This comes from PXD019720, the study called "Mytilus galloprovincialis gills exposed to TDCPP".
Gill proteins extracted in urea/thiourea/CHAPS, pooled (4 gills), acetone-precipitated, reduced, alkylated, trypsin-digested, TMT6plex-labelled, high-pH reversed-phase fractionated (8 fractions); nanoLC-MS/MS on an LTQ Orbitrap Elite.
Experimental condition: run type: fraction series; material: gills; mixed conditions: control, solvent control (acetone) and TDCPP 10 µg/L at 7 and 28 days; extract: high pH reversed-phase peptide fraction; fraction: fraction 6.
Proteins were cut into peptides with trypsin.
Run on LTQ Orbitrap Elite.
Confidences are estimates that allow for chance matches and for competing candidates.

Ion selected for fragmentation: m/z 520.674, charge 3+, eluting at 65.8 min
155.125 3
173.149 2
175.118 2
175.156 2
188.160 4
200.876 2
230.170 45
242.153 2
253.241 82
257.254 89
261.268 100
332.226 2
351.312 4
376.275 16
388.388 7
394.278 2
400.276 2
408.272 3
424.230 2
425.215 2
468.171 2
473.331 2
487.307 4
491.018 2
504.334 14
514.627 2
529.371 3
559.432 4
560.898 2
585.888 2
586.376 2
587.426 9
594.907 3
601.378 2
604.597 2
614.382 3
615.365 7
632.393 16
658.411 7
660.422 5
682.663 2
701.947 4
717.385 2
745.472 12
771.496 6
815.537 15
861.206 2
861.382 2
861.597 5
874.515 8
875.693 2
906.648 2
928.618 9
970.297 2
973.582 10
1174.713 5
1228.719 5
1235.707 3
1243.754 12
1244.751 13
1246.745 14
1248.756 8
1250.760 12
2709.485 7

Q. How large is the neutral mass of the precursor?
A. The value is 1559.000 Da, the product of (m/z − 1.00728) and 3.

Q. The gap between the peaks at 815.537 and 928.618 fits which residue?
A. The interval measures 113.081 and matches leucine or isoleucine (L/I), residue mass 113.084.

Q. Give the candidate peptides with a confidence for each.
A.
* [+229.1629]-K[+229.1629]VEIQQK[+229.1629] [almost certain, 99%]

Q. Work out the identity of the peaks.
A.
ion	m/z
y1	376.28
y2	504.33
y3	632.39
y4	745.47
y5	874.52
y6	973.58
b1	587.43
b3	815.54
b3²⁺	408.27
b4	928.62
y3-H2O	614.38
y3-NH3	615.37
a1	559.43
whole tag	230.17

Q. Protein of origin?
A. Hsp90 chaperone protein kinase-targeting subunit (MGAL_10B003765, A0A8B6E8R1), residues 63 to 69.

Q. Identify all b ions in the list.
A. b1, b3 and b4.